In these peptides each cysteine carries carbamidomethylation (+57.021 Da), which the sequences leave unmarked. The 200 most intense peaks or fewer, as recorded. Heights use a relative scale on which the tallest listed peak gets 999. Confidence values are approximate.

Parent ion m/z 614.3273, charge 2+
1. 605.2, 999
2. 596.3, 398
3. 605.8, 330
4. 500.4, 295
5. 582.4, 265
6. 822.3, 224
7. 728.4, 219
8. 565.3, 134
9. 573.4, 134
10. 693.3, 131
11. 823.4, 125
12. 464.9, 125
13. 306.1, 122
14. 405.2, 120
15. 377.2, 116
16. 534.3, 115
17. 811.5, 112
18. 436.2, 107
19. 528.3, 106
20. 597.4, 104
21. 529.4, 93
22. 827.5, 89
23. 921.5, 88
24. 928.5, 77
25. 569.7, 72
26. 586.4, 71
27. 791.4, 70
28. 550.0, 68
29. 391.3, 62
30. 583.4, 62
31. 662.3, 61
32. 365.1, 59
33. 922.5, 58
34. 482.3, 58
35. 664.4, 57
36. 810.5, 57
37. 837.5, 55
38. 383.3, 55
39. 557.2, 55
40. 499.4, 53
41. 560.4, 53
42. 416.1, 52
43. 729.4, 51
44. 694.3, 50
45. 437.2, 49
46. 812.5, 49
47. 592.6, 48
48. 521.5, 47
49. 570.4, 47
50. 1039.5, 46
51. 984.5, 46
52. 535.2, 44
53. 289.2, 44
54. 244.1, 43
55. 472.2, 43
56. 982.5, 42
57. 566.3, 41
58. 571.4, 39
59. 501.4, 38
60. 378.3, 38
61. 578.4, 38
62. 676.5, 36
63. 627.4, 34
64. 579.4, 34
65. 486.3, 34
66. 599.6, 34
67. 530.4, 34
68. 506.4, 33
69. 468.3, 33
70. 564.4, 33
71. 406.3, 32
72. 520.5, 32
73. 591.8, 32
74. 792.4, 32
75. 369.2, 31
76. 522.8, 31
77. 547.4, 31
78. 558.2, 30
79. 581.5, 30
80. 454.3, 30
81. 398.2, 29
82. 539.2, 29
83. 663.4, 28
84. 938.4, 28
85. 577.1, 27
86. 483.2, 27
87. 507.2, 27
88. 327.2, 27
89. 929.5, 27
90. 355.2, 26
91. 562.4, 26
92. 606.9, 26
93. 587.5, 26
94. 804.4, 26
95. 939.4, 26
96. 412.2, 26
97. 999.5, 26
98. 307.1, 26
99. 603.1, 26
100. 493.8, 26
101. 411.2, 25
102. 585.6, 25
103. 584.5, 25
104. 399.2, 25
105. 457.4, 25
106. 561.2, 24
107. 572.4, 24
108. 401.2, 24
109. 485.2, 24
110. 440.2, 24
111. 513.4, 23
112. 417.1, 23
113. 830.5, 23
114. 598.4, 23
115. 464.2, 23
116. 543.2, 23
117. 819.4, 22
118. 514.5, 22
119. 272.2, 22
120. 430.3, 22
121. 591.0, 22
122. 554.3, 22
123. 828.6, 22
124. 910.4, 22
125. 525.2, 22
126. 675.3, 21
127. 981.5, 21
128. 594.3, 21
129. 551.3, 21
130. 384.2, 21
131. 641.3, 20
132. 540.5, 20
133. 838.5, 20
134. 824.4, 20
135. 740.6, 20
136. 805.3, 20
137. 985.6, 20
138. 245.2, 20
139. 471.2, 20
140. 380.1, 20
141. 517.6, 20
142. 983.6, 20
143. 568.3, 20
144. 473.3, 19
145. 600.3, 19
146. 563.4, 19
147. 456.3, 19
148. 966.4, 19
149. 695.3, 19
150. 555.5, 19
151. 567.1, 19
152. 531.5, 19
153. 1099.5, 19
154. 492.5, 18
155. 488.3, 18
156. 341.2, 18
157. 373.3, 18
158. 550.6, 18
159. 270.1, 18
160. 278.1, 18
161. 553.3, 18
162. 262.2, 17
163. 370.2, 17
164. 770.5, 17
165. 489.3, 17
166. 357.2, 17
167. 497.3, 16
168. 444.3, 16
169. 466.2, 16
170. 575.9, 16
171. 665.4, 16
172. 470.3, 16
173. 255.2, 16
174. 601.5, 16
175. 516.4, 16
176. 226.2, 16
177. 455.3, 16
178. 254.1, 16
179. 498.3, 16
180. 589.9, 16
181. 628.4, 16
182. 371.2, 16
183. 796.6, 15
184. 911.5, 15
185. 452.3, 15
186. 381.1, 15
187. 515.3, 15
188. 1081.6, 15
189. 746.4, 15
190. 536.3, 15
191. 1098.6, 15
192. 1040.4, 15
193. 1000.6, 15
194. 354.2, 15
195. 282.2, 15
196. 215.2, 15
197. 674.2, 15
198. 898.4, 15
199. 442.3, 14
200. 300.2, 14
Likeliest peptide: EGITVTVHM(ox)PK [firm]
Chemical formula: C53H90N14O17S
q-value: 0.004
Observed mass: 1226.640 Da
Cleavage: one end was not made by the enzyme
Order not shown by the fragments: E1-I3, P10-K11
Annotation:
m/z 244.1: y2
m/z 383.3: b4-H2O
m/z 391.3: y3
m/z 401.2: b4
m/z 405.2: y7-H2O^2
m/z 464.9: y8^2
m/z 500.4: b5
m/z 501.4: b5+i
m/z 528.3: y4
m/z 605.2: precursor-H2O^2
m/z 627.4: y5
m/z 628.4: y5+i
m/z 728.4: y6
m/z 729.4: y6+i
m/z 810.5: y7-NH3
m/z 827.5: y7
m/z 828.6: y7+i
m/z 837.5: b8
m/z 838.5: b8+i
m/z 984.5: b9
m/z 985.6: b9+i

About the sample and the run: The sample: run type: standard; material: synthetic tryptic peptide pool. For these measurements the instrument was Orbitrap Fusion ETD and fragmentation was done by CID. Fragments were measured at unit resolution, so match them within 0.5 m/z. The peptides are synthetic standards.